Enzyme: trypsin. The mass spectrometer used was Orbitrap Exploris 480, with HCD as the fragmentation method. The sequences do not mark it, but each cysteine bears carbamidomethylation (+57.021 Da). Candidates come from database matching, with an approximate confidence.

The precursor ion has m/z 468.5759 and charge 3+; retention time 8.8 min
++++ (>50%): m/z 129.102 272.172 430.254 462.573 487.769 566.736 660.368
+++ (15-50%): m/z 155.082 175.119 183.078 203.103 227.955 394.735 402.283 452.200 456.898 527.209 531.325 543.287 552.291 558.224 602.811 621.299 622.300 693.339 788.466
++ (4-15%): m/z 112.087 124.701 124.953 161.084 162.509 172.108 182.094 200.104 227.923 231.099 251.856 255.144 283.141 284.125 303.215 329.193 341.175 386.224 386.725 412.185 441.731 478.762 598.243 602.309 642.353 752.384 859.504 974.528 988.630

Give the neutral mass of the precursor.
By the relation M = (m/z − 1.00728) × 3, M is 1402.706 Da.

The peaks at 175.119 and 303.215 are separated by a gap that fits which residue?
It works out to 128.096, which fits lysine (K) (residue mass 128.095).

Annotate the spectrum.
y1: 175.119
y2: 303.215
y3: 402.283
y4: 531.325
y5: 660.368
y6: 788.466
y6++: 394.735
y7: 859.504
y7++: 430.254
y8: 974.528
y8++: 487.769
y9++: 552.291
y10++: 602.811
b2: 200.104
y5-H2O: 642.353
y6-NH3++: 386.224
y8-H2O++: 478.762
y9-H2O++: 543.287
b2-H2O: 182.094
b2-NH3: 183.078
b3-H2O: 283.141
b3-NH3: 284.125
b4-H2O: 412.185
b5-H2O: 527.209
b6-H2O: 598.243
a2: 172.108
p-H2O+++: 462.573
TE-CO internal: 203.103
TE internal: 231.099
imm R-NH3: 112.087

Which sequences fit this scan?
{"QATEN[Deamidated]AKEEVKR": "99%"}

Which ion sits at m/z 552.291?
It is y9++ at m/z 552.291: the last 9 residues (ENAKEEVKR), charge 2+.

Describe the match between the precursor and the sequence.
The expected m/z is 468.5757, making the error +0.5 ppm.